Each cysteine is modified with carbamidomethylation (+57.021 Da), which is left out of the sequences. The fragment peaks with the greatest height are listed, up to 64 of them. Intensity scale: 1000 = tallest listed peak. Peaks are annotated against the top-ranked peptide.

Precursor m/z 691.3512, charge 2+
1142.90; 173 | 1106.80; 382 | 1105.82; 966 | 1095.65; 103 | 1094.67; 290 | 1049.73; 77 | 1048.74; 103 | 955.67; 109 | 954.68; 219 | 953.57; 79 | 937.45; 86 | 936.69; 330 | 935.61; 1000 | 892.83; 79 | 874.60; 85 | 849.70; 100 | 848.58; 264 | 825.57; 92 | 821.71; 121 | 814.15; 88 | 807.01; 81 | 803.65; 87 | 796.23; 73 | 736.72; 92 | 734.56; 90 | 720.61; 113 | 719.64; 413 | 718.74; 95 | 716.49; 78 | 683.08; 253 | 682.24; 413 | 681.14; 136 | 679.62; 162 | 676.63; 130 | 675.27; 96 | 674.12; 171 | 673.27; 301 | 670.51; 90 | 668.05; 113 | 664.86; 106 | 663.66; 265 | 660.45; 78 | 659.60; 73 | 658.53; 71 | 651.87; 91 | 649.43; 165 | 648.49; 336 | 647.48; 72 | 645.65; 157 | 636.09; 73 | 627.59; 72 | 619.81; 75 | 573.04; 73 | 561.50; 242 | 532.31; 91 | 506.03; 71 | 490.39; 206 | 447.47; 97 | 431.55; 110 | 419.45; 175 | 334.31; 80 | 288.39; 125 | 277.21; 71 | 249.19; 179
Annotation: [(288.39, "y2"), (490.39, "y4"), (561.50, "y5"), (648.49, "y6"), (719.64, "y7"), (848.58, "y8"), (935.61, "y9"), (1048.74, "y10"), (1105.82, "y11"), (277.21, "b2"), (334.31, "b3"), (447.47, "b4"), (734.56, "b7"), (821.71, "b8"), (1094.67, "b11"), (716.49, "b7-H2O"), (803.65, "b8-H2O"), (874.60, "b9-H2O"), (419.45, "a4"), (682.24, "parent-H2O++"), (649.43, "y6 13C"), (720.61, "y7 13C"), (849.70, "y8 13C"), (936.69, "y9 13C"), (1049.73, "y10 13C"), (1095.65, "b11 13C"), (1106.80, "y11 13C")]
Best hit: YIGLSEASASDIR (95%)
Chemical formula: C59H96N16O22
Calculated monoisotopic mass: 1380.6885 Da
Error: -0.5 ppm
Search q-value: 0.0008

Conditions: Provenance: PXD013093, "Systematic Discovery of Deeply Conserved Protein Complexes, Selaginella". This sample is of Selaginella moellendorffii origin. Digestion enzyme: trypsin. Acquisition was done on Orbitrap Fusion Lumos. The fragment scans are low resolution (about ±0.5 m/z).